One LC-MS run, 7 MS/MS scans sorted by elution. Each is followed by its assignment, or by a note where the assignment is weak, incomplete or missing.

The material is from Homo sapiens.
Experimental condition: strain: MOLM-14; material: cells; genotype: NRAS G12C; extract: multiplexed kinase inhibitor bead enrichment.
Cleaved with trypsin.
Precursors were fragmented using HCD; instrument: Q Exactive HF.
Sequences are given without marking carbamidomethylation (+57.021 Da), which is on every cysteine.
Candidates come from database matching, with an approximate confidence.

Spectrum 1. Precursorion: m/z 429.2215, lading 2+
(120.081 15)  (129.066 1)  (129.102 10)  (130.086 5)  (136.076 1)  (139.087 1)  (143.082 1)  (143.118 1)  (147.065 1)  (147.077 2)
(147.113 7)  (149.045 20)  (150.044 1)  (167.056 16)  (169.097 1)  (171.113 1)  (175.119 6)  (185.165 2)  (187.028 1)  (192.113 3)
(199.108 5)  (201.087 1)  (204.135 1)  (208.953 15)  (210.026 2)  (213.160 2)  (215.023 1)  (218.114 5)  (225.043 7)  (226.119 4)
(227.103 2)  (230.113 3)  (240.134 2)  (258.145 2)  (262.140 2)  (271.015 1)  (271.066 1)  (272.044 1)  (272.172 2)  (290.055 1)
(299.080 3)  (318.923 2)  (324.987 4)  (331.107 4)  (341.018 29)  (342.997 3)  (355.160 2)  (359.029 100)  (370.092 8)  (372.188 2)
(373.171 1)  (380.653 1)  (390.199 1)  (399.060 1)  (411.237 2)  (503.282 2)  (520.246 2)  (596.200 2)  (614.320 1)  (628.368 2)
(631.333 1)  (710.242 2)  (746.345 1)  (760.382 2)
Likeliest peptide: PEQLQDK
Confidence: strong
Also possible: none close
Labelled peaks:
(120.081 15)[?]  (129.066 1)[?]  (129.102 10)[y1-H2O]  (130.086 5)[y1-NH3]  (136.076 1)[?]  (139.087 1)[?]  (143.082 1)[?]  (143.118 1)[?]  (147.065 1)[?]  (147.077 2)[?]
(147.113 7)[y1]  (149.045 20)[?]  (150.044 1)[?]  (167.056 16)[?]  (169.097 1)[?]  (171.113 1)[?]  (175.119 6)[?]  (185.165 2)[?]  (187.028 1)[?]  (192.113 3)[?]
(199.108 5)[a2]  (201.087 1)[?]  (204.135 1)[?]  (208.953 15)[?]  (210.026 2)[?]  (213.160 2)[?]  (215.023 1)[?]  (218.114 5)[?]  (225.043 7)[?]  (226.119 4)[?]
(227.103 2)[b2]  (230.113 3)[?]  (240.134 2)[?]  (258.145 2)[?]  (262.140 2)[y2]  (271.015 1)[?]  (271.066 1)[?]  (272.044 1)[?]  (272.172 2)[?]  (290.055 1)[?]
(299.080 3)[?]  (318.923 2)[?]  (324.987 4)[?]  (331.107 4)[?]  (341.018 29)[?]  (342.997 3)[?]  (355.160 2)[b3]  (359.029 100)[?]  (370.092 8)[?]  (372.188 2)[y3-H2O]
(373.171 1)[y3-NH3]  (380.653 1)[?]  (390.199 1)[y3]  (399.060 1)[?]  (411.237 2)[?]  (503.282 2)[y4]  (520.246 2)[?]  (596.200 2)[?]  (614.320 1)[y5-NH3]  (628.368 2)[?]
(631.333 1)[y5]  (710.242 2)[?]  (746.345 1)[?]  (760.382 2)[y6]

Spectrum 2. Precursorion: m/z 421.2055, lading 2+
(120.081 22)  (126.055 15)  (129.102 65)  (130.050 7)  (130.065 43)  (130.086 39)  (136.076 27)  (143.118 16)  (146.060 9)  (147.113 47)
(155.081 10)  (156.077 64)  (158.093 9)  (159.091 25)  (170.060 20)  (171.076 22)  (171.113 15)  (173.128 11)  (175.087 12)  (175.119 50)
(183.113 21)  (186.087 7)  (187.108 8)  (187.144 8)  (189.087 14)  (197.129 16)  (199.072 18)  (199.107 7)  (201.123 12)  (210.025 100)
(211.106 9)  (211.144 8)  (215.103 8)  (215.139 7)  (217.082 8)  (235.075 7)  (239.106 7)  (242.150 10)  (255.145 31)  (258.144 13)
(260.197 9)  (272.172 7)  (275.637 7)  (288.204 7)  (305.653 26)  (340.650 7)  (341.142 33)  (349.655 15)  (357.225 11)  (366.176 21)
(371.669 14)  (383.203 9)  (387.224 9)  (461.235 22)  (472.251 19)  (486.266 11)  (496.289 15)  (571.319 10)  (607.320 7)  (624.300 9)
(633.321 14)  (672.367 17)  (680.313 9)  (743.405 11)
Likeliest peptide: ESELQVH
Confidence: very strong
Also possible: none close
Labelled peaks:
(120.081 22)[?]  (126.055 15)[?]  (129.102 65)[?]  (130.050 7)[?]  (130.065 43)[?]  (130.086 39)[?]  (136.076 27)[?]  (143.118 16)[?]  (146.060 9)[?]  (147.113 47)[?]
(155.081 10)[?]  (156.077 64)[y1]  (158.093 9)[?]  (159.091 25)[?]  (170.060 20)[?]  (171.076 22)[?]  (171.113 15)[?]  (173.128 11)[?]  (175.087 12)[?]  (175.119 50)[?]
(183.113 21)[?]  (186.087 7)[?]  (187.108 8)[?]  (187.144 8)[?]  (189.087 14)[a2]  (197.129 16)[?]  (199.072 18)[b2-H2O]  (199.107 7)[?]  (201.123 12)[?]  (210.025 100)[?]
(211.106 9)[?]  (211.144 8)[?]  (215.103 8)[?]  (215.139 7)[?]  (217.082 8)[b2]  (235.075 7)[?]  (239.106 7)[?]  (242.150 10)[?]  (255.145 31)[y2]  (258.144 13)[?]
(260.197 9)[?]  (272.172 7)[?]  (275.637 7)[?]  (288.204 7)[?]  (305.653 26)[?]  (340.650 7)[?]  (341.142 33)[?]  (349.655 15)[?]  (357.225 11)[?]  (366.176 21)[y3-NH3]
(371.669 14)[?]  (383.203 9)[y3]  (387.224 9)[?]  (461.235 22)[?]  (472.251 19)[?]  (486.266 11)[?]  (496.289 15)[y4]  (571.319 10)[?]  (607.320 7)[y5-H2O]  (624.300 9)[?]
(633.321 14)[?]  (672.367 17)[?]  (680.313 9)[?]  (743.405 11)[?]

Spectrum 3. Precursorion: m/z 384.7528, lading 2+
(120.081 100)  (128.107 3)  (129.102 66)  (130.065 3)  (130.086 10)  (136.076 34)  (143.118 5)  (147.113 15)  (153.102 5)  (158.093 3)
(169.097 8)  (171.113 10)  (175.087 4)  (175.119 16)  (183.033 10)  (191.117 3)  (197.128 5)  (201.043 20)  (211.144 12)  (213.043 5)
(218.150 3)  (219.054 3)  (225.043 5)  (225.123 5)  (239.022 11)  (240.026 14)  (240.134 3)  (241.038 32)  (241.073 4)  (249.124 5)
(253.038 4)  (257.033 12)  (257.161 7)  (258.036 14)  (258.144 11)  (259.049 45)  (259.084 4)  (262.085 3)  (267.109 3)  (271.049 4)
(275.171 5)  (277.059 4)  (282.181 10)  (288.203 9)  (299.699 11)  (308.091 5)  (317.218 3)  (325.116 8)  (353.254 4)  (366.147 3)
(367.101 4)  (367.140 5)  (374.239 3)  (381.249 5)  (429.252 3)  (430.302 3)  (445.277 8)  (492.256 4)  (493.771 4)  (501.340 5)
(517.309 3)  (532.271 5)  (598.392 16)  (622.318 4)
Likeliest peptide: (+42.01)-KPALVAK
Confidence: weak
Also possible: none close
Labelled peaks:
(120.081 100)[?]  (128.107 3)[?]  (129.102 66)[y1-H2O]  (130.065 3)[?]  (130.086 10)[y1-NH3]  (136.076 34)[?]  (143.118 5)[a1]  (147.113 15)[y1]  (153.102 5)[?]  (158.093 3)[?]
(169.097 8)[?]  (171.113 10)[b1]  (175.087 4)[?]  (175.119 16)[?]  (183.033 10)[?]  (191.117 3)[?]  (197.128 5)[?]  (201.043 20)[?]  (211.144 12)[?]  (213.043 5)[?]
(218.150 3)[y2]  (219.054 3)[?]  (225.043 5)[?]  (225.123 5)[?]  (239.022 11)[?]  (240.026 14)[?]  (240.134 3)[?]  (241.038 32)[?]  (241.073 4)[?]  (249.124 5)[?]
(253.038 4)[?]  (257.033 12)[?]  (257.161 7)[?]  (258.036 14)[?]  (258.144 11)[?]  (259.049 45)[?]  (259.084 4)[?]  (262.085 3)[?]  (267.109 3)[?]  (271.049 4)[?]
(275.171 5)[?]  (277.059 4)[?]  (282.181 10)[?]  (288.203 9)[?]  (299.699 11)[y6++]  (308.091 5)[?]  (317.218 3)[y3]  (325.116 8)[?]  (353.254 4)[?]  (366.147 3)[?]
(367.101 4)[?]  (367.140 5)[?]  (374.239 3)[?]  (381.249 5)[?]  (429.252 3)[?]  (430.302 3)[y4]  (445.277 8)[?]  (492.256 4)[?]  (493.771 4)[?]  (501.340 5)[y5]
(517.309 3)[?]  (532.271 5)[?]  (598.392 16)[y6]  (622.318 4)[?]

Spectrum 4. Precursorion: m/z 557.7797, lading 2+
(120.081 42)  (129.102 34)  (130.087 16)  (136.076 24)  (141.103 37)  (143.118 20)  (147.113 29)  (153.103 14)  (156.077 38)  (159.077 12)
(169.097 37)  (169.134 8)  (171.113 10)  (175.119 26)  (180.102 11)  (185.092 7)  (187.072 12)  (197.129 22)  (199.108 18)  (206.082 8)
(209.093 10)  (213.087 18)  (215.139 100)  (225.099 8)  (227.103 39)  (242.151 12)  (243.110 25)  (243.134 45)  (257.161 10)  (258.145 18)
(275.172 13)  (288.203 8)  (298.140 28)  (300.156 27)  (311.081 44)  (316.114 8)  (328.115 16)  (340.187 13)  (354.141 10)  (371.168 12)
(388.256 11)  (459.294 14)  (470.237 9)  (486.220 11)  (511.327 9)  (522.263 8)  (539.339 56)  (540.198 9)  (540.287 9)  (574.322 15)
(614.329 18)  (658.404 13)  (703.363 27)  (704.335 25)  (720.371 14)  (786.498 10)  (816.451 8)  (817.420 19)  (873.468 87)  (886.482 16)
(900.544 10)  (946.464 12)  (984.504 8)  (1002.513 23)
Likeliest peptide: APELFSVQSH
Confidence: very strong
Also possible: none close
Labelled peaks:
(120.081 42)[immonium F]  (129.102 34)[?]  (130.087 16)[?]  (136.076 24)[?]  (141.103 37)[a2]  (143.118 20)[?]  (147.113 29)[?]  (153.103 14)[?]  (156.077 38)[y1]  (159.077 12)[?]
(169.097 37)[b2]  (169.134 8)[?]  (171.113 10)[?]  (175.119 26)[?]  (180.102 11)[?]  (185.092 7)[?]  (187.072 12)[?]  (197.129 22)[?]  (199.108 18)[?]  (206.082 8)[?]
(209.093 10)[?]  (213.087 18)[?]  (215.139 100)[?]  (225.099 8)[y2-H2O]  (227.103 39)[?]  (242.151 12)[?]  (243.110 25)[y2]  (243.134 45)[?]  (257.161 10)[?]  (258.145 18)[?]
(275.172 13)[?]  (288.203 8)[?]  (298.140 28)[b3]  (300.156 27)[?]  (311.081 44)[?]  (316.114 8)[?]  (328.115 16)[?]  (340.187 13)[int. PEL]  (354.141 10)[y3-NH3]  (371.168 12)[y3]
(388.256 11)[?]  (459.294 14)[?]  (470.237 9)[y4]  (486.220 11)[?]  (511.327 9)[?]  (522.263 8)[y9++]  (539.339 56)[?]  (540.198 9)[?]  (540.287 9)[b5-H2O]  (574.322 15)[?]
(614.329 18)[?]  (658.404 13)[?]  (703.363 27)[?]  (704.335 25)[y6]  (720.371 14)[?]  (786.498 10)[?]  (816.451 8)[?]  (817.420 19)[y7]  (873.468 87)[?]  (886.482 16)[?]
(900.544 10)[?]  (946.464 12)[y8]  (984.504 8)[?]  (1002.513 23)[?]

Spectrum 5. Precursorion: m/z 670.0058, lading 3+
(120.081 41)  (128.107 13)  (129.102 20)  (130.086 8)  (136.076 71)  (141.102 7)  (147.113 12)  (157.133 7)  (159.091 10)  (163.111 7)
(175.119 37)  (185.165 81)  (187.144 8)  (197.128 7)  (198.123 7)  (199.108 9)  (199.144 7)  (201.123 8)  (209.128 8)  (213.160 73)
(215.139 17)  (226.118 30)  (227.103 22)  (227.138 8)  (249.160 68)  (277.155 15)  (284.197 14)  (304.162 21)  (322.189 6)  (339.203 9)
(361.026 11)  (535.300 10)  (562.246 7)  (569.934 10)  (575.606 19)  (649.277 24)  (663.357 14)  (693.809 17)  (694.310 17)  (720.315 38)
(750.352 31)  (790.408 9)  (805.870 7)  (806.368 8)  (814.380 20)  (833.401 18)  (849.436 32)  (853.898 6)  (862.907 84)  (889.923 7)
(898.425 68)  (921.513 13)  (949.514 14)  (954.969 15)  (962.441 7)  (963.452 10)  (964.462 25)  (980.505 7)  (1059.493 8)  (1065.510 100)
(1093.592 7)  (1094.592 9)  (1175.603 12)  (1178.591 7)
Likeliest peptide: none found

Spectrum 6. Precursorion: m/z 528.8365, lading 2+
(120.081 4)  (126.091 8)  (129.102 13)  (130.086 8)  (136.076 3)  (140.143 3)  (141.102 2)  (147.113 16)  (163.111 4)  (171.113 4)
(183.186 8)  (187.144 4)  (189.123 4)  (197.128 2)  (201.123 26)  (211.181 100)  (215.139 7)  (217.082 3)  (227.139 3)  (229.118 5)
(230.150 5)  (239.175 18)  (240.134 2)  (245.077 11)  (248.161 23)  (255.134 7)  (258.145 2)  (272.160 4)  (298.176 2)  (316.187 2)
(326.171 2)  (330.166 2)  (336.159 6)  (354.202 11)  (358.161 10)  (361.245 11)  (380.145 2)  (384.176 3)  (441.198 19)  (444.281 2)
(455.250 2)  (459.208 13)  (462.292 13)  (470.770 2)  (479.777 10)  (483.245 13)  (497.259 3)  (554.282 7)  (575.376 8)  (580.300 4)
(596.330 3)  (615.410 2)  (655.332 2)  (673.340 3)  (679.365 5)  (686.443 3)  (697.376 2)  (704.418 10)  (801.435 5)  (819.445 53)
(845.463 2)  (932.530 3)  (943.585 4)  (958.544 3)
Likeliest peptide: IGSLAEILLK
Confidence: strong
Also possible: none close
Labelled peaks:
(120.081 4)[?]  (126.091 8)[?]  (129.102 13)[y1-H2O]  (130.086 8)[y1-NH3]  (136.076 3)[?]  (140.143 3)[?]  (141.102 2)[?]  (147.113 16)[y1]  (163.111 4)[?]  (171.113 4)[b2]
(183.186 8)[?]  (187.144 4)[?]  (189.123 4)[?]  (197.128 2)[?]  (201.123 26)[?]  (211.181 100)[?]  (215.139 7)[?]  (217.082 3)[?]  (227.139 3)[?]  (229.118 5)[?]
(230.150 5)[a3]  (239.175 18)[?]  (240.134 2)[b3-H2O]  (245.077 11)[?]  (248.161 23)[?]  (255.134 7)[?]  (258.145 2)[b3]  (272.160 4)[?]  (298.176 2)[?]  (316.187 2)[?]
(326.171 2)[?]  (330.166 2)[?]  (336.159 6)[?]  (354.202 11)[?]  (358.161 10)[?]  (361.245 11)[?]  (380.145 2)[?]  (384.176 3)[?]  (441.198 19)[?]  (444.281 2)[?]
(455.250 2)[?]  (459.208 13)[?]  (462.292 13)[?]  (470.770 2)[?]  (479.777 10)[?]  (483.245 13)[?]  (497.259 3)[?]  (554.282 7)[?]  (575.376 8)[?]  (580.300 4)[?]
(596.330 3)[?]  (615.410 2)[y5]  (655.332 2)[?]  (673.340 3)[?]  (679.365 5)[?]  (686.443 3)[y6]  (697.376 2)[?]  (704.418 10)[?]  (801.435 5)[?]  (819.445 53)[?]
(845.463 2)[?]  (932.530 3)[?]  (943.585 4)[y9]  (958.544 3)[?]

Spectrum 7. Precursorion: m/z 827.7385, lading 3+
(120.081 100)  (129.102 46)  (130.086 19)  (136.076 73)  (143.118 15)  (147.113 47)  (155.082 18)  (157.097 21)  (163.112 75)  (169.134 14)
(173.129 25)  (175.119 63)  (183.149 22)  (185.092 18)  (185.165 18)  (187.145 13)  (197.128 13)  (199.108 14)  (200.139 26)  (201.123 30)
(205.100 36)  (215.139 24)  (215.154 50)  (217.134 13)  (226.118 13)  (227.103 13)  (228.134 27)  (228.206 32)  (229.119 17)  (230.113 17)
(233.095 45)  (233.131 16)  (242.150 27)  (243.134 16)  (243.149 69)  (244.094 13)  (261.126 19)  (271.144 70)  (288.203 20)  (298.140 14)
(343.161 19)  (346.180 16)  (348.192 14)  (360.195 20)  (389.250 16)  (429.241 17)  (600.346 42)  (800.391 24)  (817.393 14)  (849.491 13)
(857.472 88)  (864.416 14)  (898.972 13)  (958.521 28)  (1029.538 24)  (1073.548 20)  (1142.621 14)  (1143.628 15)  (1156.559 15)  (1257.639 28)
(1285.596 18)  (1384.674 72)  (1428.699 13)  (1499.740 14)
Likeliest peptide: TMLAGYTPFANGPSDTPEEILTR
Confidence: strong
Also possible: none close
Labelled peaks:
(120.081 100)[immonium F]  (129.102 46)[?]  (130.086 19)[?]  (136.076 73)[immonium Y]  (143.118 15)[?]  (147.113 47)[?]  (155.082 18)[?]  (157.097 21)[?]  (163.112 75)[?]  (169.134 14)[?]
(173.129 25)[?]  (175.119 63)[y1]  (183.149 22)[?]  (185.092 18)[?]  (185.165 18)[?]  (187.145 13)[?]  (197.128 13)[?]  (199.108 14)[?]  (200.139 26)[?]  (201.123 30)[?]
(205.100 36)[a2]  (215.139 24)[?]  (215.154 50)[?]  (217.134 13)[?]  (226.118 13)[?]  (227.103 13)[?]  (228.134 27)[?]  (228.206 32)[?]  (229.119 17)[?]  (230.113 17)[?]
(233.095 45)[b2]  (233.131 16)[?]  (242.150 27)[int. LAG]  (243.134 16)[?]  (243.149 69)[?]  (244.094 13)[?]  (261.126 19)[?]  (271.144 70)[?]  (288.203 20)[?]  (298.140 14)[?]
(343.161 19)[?]  (346.180 16)[b3]  (348.192 14)[?]  (360.195 20)[?]  (389.250 16)[y3]  (429.241 17)[y7++]  (600.346 42)[?]  (800.391 24)[?]  (817.393 14)[b8-H2O]  (849.491 13)[?]
(857.472 88)[y7]  (864.416 14)[?]  (898.972 13)[?]  (958.521 28)[y8]  (1029.538 24)[?]  (1073.548 20)[y9]  (1142.621 14)[?]  (1143.628 15)[?]  (1156.559 15)[?]  (1257.639 28)[y11]
(1285.596 18)[?]  (1384.674 72)[?]  (1428.699 13)[y13]  (1499.740 14)[y14]